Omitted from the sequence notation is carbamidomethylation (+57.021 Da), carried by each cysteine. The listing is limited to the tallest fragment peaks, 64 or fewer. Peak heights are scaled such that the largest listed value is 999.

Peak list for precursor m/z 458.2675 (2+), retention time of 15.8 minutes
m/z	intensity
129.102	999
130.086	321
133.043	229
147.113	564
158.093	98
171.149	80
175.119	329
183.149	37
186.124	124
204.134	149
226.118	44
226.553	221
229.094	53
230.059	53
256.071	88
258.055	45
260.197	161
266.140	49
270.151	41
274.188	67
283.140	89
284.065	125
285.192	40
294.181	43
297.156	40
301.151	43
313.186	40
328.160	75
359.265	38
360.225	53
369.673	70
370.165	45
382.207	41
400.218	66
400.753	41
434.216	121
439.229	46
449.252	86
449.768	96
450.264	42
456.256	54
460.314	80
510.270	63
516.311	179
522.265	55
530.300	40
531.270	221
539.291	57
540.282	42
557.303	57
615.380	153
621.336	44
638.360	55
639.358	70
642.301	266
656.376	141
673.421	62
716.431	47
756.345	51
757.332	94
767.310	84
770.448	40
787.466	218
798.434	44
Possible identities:
  DGKVGVGVGK, confident, 99%
Theoretical neutral mass: 914.5185 Da | Explained intensity: 41% | Cleavages seen: 6 of 9
Fragment annotation: {"147.113": "y1 +K", "204.134": "y2 +G", "360.225": "y4 +GV", "516.311": "y6 +GV", "615.380": "y7 +V", "400.753": "y9++ +GK", "301.151": "b3 +DGK", "400.218": "b4 +V", "129.102": "y1-H2O", "130.086": "y1-NH3", "186.124": "y2-H2O", "285.192": "y3-H2O", "283.140": "b3-H2O", "382.207": "b4-H2O", "439.229": "b5-H2O", "313.186": "internal VGVG"}
Another precursor seems to contribute: KNNVTVIK (2+, m/z 458.28): y2 260.197, y3 359.265, b4 456.256, y4 460.314, b5 557.303, b6 656.376, y6 673.421, y7 787.466

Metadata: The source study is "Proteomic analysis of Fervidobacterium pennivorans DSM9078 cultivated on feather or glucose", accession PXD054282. The sample was prepared from Fervidobacterium pennivorans DSM 9078. Sample details: strain: DSM 9078; genome: CP003260. Digestion of the proteins employed trypsin. Spectrometer: Orbitrap Exploris 480.